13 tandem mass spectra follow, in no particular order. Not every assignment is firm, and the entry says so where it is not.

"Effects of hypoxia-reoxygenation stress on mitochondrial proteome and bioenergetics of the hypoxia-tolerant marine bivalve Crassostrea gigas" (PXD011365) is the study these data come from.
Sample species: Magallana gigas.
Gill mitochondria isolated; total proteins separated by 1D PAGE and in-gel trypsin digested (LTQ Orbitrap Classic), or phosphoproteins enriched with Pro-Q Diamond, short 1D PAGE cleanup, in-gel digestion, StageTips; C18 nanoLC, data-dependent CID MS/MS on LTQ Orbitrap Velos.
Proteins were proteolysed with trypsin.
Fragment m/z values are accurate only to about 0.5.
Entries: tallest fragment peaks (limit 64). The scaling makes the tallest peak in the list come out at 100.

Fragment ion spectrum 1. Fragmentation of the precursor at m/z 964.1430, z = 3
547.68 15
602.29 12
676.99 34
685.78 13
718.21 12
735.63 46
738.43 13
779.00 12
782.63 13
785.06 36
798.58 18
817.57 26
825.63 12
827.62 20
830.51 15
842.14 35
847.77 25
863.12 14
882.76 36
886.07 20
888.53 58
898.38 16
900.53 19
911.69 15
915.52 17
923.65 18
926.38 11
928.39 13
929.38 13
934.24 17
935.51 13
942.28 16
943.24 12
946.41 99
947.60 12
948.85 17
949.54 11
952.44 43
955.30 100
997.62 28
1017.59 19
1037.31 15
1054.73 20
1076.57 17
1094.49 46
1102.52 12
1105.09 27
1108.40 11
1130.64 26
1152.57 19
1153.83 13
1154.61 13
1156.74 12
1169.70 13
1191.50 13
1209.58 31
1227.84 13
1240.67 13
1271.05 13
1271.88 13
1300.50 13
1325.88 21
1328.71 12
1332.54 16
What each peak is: none made
Best match: none found
Observed mass: 2889.407 Da

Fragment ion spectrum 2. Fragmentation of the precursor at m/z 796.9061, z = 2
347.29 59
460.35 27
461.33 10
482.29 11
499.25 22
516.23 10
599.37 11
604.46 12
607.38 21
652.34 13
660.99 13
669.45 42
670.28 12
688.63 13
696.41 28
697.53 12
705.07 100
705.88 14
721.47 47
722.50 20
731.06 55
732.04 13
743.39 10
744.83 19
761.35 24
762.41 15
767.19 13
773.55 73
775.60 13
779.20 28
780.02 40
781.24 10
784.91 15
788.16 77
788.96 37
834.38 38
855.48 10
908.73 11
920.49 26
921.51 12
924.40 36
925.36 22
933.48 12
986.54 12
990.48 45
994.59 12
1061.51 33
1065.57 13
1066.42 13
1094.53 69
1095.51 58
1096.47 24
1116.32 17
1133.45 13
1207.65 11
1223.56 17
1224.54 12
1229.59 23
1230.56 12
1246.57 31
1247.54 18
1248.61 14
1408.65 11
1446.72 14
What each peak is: none made
Best match: unidentified
Observed mass: 1591.798 Da

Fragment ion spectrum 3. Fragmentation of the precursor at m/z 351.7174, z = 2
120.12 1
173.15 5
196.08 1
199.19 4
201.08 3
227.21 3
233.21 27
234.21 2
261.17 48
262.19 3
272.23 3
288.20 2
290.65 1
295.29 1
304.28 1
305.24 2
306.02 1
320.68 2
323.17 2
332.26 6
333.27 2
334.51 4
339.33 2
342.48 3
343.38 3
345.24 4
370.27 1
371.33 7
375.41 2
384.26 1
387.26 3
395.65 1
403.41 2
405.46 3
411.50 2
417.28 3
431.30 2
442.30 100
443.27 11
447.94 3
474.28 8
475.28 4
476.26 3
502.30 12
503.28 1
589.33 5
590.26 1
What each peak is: none made
Best match: unidentified
Observed mass: 701.420 Da

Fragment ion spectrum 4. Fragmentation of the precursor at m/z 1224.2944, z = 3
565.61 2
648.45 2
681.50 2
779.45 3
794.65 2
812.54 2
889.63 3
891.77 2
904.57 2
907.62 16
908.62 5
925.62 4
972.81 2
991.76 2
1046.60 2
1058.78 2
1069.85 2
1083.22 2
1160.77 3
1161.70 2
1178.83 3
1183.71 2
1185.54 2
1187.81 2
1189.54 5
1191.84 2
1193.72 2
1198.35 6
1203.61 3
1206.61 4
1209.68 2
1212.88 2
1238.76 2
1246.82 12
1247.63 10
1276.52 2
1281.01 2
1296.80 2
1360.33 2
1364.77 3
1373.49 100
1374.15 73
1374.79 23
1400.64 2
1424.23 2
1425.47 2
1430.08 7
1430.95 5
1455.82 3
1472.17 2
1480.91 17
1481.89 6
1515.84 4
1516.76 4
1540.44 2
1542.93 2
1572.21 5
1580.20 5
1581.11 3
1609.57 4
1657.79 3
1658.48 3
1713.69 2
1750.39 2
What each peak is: none made
Best match: unidentified
Observed mass: 3669.861 Da

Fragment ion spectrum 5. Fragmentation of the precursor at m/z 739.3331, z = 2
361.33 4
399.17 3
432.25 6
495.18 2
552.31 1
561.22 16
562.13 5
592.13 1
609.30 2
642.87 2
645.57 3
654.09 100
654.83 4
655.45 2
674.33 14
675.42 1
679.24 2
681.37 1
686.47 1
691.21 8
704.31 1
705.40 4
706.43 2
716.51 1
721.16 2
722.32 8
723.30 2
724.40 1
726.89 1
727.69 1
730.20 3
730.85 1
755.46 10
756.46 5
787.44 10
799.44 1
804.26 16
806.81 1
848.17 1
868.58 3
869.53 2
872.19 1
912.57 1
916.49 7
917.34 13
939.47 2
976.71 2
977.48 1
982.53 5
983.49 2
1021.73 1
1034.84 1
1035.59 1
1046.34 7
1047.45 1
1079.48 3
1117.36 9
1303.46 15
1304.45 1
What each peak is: none made
Best match: not identified
Observed mass: 1476.652 Da

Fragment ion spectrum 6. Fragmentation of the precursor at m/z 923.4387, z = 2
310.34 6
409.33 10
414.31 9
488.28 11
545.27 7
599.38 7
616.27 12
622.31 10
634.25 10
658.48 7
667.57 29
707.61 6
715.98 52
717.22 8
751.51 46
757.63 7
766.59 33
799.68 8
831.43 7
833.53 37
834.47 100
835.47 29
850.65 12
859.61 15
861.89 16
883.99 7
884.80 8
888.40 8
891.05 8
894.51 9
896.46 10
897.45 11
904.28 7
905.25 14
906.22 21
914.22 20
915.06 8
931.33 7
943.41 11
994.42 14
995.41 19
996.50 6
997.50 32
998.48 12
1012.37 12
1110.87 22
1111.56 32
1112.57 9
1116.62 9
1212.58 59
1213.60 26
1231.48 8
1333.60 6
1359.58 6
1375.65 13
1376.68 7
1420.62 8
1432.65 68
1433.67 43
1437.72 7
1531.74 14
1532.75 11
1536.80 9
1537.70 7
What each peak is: none made
Best match: no peptide assigned
Observed mass: 1844.863 Da

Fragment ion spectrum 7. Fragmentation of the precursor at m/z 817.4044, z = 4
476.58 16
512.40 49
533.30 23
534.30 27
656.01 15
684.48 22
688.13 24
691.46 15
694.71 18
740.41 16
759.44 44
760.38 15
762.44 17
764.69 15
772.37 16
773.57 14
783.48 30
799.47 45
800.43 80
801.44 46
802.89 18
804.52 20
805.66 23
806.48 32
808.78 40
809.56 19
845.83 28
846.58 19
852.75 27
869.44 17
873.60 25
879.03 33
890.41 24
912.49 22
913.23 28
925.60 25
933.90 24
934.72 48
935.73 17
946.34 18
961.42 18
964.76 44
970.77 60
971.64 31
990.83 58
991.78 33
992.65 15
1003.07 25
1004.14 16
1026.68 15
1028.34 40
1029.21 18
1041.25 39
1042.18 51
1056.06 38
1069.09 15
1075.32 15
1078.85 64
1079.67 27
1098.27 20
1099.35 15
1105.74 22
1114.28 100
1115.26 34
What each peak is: none made
Best match: no confident match
Observed mass: 3265.588 Da

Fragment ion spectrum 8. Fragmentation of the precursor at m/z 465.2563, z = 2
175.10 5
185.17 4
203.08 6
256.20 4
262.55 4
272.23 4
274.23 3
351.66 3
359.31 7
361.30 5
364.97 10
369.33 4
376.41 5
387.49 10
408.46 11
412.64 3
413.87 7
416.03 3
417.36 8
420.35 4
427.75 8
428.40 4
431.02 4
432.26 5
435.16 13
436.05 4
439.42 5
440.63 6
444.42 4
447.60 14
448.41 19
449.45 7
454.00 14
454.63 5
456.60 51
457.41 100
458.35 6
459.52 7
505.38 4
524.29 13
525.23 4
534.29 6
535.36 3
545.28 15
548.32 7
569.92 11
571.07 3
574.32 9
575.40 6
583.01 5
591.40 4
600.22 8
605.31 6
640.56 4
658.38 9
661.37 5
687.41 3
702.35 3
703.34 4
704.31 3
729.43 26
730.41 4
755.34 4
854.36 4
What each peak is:
175.10 y1 +R
272.23 y2 +P
359.31 y3 +S
574.32 y5 +TN
687.41 y6 +L
457.41 b4
658.38 b6 +NS
755.34 b7 +P
456.60 precursor-H2O²⁺
458.35 b4 iso1
Best match: ELLTNSPR
ID confidence: 45%
Observed mass: 928.498 Da

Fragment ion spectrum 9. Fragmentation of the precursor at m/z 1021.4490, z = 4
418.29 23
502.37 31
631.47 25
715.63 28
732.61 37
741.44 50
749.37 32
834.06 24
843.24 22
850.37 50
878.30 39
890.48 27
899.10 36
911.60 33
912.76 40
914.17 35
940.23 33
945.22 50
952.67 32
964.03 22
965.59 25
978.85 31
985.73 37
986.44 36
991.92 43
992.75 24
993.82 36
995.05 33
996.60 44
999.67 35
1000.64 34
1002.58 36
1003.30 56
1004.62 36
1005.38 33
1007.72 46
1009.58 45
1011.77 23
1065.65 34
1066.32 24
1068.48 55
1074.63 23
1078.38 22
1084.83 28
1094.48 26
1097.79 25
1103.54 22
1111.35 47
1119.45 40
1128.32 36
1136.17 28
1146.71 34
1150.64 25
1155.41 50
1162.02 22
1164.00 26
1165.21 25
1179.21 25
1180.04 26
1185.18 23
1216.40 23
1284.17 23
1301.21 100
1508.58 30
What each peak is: none made
Best match: no confident match
Observed mass: 4081.767 Da

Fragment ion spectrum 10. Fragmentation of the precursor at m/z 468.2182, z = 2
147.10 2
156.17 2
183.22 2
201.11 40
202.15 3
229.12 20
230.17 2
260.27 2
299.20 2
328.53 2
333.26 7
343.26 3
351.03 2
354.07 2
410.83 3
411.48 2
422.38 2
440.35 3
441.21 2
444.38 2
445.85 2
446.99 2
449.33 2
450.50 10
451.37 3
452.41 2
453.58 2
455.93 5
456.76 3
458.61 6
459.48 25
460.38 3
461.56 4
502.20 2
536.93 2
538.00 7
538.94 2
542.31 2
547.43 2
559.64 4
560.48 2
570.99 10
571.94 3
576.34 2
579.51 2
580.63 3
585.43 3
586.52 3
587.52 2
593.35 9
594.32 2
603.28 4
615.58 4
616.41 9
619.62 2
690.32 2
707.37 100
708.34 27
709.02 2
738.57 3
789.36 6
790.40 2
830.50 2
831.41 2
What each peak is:
147.10 y1 +K
333.26 y2 +W
593.35 y4 +EM
707.37 y5 +N
410.83 y6²⁺ +I
229.12 b2 +DI
343.26 b3 +N
603.28 b5 +EM
789.36 b6 +W
690.32 y5-NH3
201.11 a2
459.48 precursor-H2O²⁺
594.32 y4 iso1
708.34 y5 iso1
790.40 b6 iso1
Best match: DINEMWK
ID confidence: 70%
Observed mass: 934.422 Da

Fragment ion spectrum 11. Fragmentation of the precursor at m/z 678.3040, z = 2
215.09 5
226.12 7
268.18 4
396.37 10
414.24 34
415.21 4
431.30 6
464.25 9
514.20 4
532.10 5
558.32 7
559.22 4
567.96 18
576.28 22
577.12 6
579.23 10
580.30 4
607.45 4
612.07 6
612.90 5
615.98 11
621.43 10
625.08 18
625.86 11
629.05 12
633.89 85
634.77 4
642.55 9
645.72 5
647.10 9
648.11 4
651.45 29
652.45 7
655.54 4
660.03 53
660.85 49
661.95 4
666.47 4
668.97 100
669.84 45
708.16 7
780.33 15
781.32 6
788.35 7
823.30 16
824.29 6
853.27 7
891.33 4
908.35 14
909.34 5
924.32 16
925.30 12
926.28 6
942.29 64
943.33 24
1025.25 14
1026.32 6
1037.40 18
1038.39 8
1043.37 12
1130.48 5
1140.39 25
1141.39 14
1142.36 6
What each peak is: none made
Best match: none found
Observed mass: 1354.593 Da

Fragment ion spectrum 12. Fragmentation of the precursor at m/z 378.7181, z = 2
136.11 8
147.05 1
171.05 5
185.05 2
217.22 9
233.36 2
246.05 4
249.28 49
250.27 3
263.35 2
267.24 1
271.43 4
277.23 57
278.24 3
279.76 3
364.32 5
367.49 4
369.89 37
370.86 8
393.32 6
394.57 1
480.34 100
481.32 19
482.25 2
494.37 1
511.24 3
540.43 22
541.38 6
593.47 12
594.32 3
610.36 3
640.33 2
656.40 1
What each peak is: none made
Best match: no reliable match
Observed mass: 755.422 Da

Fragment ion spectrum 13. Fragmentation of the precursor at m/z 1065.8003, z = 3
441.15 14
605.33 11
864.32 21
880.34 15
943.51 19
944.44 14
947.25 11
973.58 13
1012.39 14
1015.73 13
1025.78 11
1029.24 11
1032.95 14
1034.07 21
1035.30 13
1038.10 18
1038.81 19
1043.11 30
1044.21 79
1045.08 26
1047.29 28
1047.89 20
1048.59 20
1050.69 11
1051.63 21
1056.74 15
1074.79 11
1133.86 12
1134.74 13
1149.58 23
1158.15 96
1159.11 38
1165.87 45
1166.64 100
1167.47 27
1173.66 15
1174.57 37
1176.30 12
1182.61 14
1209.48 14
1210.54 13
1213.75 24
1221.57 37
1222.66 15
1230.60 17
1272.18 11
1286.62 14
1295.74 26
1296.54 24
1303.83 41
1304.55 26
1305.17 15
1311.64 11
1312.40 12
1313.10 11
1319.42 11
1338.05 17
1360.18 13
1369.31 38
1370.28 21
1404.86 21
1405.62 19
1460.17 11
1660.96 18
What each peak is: none made
Best match: no confident match
Observed mass: 3194.379 Da